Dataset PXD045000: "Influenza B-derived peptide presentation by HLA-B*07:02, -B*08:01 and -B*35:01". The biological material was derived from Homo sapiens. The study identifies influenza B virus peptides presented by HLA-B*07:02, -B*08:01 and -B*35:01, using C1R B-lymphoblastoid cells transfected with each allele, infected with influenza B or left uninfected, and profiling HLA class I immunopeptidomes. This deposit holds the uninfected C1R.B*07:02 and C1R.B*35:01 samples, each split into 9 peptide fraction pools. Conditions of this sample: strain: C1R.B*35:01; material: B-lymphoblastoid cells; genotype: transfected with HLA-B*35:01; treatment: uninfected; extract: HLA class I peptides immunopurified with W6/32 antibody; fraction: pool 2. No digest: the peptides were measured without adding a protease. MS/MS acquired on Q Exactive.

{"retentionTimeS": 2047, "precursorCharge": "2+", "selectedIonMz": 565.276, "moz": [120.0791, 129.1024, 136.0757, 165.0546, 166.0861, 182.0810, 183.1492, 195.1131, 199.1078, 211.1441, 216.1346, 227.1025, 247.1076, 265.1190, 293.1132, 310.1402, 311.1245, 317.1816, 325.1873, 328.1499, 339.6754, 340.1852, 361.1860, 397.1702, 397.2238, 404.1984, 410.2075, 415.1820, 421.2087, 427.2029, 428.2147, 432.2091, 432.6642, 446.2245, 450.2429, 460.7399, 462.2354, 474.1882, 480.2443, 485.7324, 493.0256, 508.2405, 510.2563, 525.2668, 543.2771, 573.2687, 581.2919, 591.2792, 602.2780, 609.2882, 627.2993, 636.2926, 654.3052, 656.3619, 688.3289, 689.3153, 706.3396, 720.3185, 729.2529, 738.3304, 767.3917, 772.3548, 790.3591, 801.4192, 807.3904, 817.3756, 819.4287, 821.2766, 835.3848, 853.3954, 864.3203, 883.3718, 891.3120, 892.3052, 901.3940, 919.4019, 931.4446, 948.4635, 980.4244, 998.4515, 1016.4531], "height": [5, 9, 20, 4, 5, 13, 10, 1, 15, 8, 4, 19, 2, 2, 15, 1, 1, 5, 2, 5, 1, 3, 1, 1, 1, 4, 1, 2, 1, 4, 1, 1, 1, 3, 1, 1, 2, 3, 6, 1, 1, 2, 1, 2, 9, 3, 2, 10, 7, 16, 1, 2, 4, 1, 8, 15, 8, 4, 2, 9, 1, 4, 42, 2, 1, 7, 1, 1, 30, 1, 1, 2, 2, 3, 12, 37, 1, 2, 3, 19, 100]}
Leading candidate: LPETSKYEY
Posterior probability: 99%
Elemental formula: C52H76N10O18
Bond coverage: 8 of 8
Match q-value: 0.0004
Precursor neutral mass: 1128.537 Da
Fragment ions: {"y1": 182.0810, "y2": 311.1245, "y3": 474.1882, "y4": 602.2780, "y5": 689.3153, "y6": 790.3591, "y7": 919.4019, "y8": 1016.4531, "b2": 211.1441, "b3": 340.1852, "b6": 656.3619, "b7": 819.4287, "b8": 948.4635, "y2-H2O": 293.1132, "y6-H2O": 772.3548, "y7-H2O": 901.3940, "y8-H2O": 998.4515, "b5-H2O": 510.2563, "b7-H2O": 801.4192, "b8-NH3": 931.4446, "a2": 183.1492, "internal-PE-CO": 199.1078, "internal-SK": 216.1346, "internal-PE": 227.1025, "internal-PET-H2O": 310.1402, "internal-TSK": 317.1816, "internal-PET": 328.1499, "internal-PETS": 415.1820, "internal-KYE": 421.2087, "internal-ETSK": 446.2245, "internal-TSKY": 480.2443, "internal-SKYE": 508.2405, "internal-PETSK": 543.2771, "internal-PETSKY": 706.3396, "immonium Y": 136.0757}